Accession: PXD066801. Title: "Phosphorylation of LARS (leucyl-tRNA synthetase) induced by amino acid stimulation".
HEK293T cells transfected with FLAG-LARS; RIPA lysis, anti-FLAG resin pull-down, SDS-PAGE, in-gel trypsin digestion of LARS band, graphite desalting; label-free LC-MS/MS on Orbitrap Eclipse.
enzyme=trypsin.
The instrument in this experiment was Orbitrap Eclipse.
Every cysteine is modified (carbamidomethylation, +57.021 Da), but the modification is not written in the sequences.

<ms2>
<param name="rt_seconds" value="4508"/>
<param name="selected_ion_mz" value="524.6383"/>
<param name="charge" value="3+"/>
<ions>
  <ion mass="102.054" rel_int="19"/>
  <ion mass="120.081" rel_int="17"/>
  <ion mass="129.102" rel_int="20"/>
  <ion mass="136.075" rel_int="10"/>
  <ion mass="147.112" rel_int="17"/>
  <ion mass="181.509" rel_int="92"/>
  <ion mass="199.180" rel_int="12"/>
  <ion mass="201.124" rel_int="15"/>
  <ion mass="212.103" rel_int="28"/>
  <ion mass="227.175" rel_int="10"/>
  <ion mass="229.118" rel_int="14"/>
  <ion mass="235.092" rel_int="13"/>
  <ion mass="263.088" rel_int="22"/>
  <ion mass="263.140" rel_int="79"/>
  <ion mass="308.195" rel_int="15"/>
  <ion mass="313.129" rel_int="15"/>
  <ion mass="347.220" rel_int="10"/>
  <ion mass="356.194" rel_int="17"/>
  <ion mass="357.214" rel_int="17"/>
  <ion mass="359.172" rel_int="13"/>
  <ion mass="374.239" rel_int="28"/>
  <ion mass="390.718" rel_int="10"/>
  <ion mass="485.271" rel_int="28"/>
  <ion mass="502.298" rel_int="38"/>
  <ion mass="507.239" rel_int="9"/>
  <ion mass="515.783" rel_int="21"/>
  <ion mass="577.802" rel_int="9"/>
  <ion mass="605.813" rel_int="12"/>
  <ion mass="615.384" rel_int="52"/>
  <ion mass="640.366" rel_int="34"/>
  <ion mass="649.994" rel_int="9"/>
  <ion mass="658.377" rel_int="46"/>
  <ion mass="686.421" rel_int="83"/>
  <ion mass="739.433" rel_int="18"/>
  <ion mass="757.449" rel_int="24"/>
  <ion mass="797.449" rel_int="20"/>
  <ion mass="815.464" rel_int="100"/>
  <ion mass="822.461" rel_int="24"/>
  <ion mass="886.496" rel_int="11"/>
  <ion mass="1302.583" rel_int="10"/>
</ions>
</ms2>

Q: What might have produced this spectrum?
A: IKDLSTVEALQNLK, firm

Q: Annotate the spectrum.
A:
102.054 → imm E
129.102 → y1-H2O
147.112 → y1
201.124 → int LS
229.118 → int DL
308.195 → y5^2
356.194 → int LQN
357.214 → b3
374.239 → y3
485.271 → y4-NH3
502.298 → y4
615.384 → y5
640.366 → b6-H2O
658.377 → b6
686.421 → y6
739.433 → b7-H2O
757.449 → b7
797.449 → y7-H2O
815.464 → y7
886.496 → b8

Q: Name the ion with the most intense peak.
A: At m/z 815.464 the ion is y7, which denotes the last 7 residues (EALQNLK), charge 1+.

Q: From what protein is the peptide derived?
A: Acidic leucine-rich nuclear phosphoprotein 32 family member E (ANP32E, Q9BTT0), residues 100 to 113.